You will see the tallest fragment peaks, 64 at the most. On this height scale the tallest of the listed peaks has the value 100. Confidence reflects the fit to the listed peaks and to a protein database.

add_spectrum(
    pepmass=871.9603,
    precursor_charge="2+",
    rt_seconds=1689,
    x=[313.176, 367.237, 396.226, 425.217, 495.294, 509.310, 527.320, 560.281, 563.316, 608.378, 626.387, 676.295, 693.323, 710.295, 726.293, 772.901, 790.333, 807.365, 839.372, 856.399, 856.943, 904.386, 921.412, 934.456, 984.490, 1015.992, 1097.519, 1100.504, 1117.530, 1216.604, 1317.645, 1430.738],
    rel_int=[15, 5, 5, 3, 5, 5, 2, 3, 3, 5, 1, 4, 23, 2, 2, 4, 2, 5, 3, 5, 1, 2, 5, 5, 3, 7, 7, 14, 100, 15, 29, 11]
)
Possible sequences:
1. LAQITVPVNNPGNYKD (90%)
PTMs: none | Monoisotopic mass: 1741.8999 Da | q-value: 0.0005 | Precursor neutral mass: 1741.906 Da | Specificity: one end was not made by the enzyme
Annotation: 425.217: int(PVNN) | 509.310: b5-18 | 527.320: b5 | 560.281: int(PGNYK) | 608.378: b6-18 | 626.387: b6 | 676.295: y6-17 | 693.323: y6 | 790.333: y7-17 | 807.365: y7 | 904.386: y8-17 | 921.412: y8 | 1100.504: y10-17 | 1117.530: y10 | 1216.604: y11 | 1317.645: y12 | 1430.738: y13

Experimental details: The sample was sourced from Arabidopsis thaliana. The proteins were cleaved with trypsin. Instrument = Q Exactive.